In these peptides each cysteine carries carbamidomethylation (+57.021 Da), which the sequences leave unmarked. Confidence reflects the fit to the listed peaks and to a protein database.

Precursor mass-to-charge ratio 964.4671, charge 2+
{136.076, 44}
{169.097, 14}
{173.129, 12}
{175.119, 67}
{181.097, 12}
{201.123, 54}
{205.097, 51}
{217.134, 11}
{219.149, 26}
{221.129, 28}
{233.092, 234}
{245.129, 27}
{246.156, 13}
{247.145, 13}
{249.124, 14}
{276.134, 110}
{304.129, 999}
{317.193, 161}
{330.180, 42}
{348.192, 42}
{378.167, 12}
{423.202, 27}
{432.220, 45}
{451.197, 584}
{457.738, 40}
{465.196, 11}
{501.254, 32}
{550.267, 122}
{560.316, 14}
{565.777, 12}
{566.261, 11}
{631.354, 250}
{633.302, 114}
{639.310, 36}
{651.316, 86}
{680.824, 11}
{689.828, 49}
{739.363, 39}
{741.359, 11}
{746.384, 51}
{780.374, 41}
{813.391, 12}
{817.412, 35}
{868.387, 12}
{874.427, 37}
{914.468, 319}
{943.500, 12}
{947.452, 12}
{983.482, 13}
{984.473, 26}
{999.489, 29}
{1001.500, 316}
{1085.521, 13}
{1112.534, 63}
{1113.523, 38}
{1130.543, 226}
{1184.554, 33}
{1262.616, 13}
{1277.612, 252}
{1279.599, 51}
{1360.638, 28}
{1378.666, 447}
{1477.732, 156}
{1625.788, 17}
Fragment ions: 175.119 -> y1 | 246.156 -> y2 | 317.193 -> y3 | 432.220 -> y4 | 560.316 -> y5 | 631.354 -> y6 | 746.384 -> y7 | 817.412 -> y8 | 914.468 -> y9 | 457.738 -> y9²⁺ | 1001.500 -> y10 | 501.254 -> y10²⁺ | 1130.543 -> y11 | 565.777 -> y11²⁺ | 1277.612 -> y12 | 639.310 -> y12²⁺ | 1378.666 -> y13 | 689.828 -> y13²⁺ | 1477.732 -> y14 | 739.363 -> y14²⁺ | 233.092 -> b2 | 304.129 -> b3 | 451.197 -> b4 | 550.267 -> b5 | 651.316 -> b6 | 983.482 -> y10-H2O | 984.473 -> y10-NH3 | 1112.534 -> y11-H2O | 1113.523 -> y11-NH3 | 1360.638 -> y13-H2O | 680.824 -> y13-H2O²⁺ | 633.302 -> b6-H2O | 780.374 -> b7-H2O | 205.097 -> a2 | 276.134 -> a3 | 423.202 -> a4 | 169.097 -> internal-PA | 173.129 -> internal-VT-CO | 201.123 -> internal-VT | 219.149 -> internal-FV-CO | 221.129 -> internal-TF-CO | 247.145 -> internal-FV | 249.124 -> internal-TF | 330.180 -> internal-FVT-H2O | 348.192 -> internal-FVT | 378.167 -> internal-TFE | 465.196 -> internal-TFES
What it could be:
1) (+27.99)-GFAFVTFESPADAKDAAR	very likely
Precursor mass error: +4.4 ppm
Share of listed intensity explained: 94%
Backbone bonds with an ion: 16 of 17
Precursor neutral mass: 1926.920 Da
Order not shown by the fragments: G1-F2

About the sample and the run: The origin of the sample is Mus musculus. The peptides result from digestion with trypsin. Instrument and fragmentation method: Q Exactive, HCD.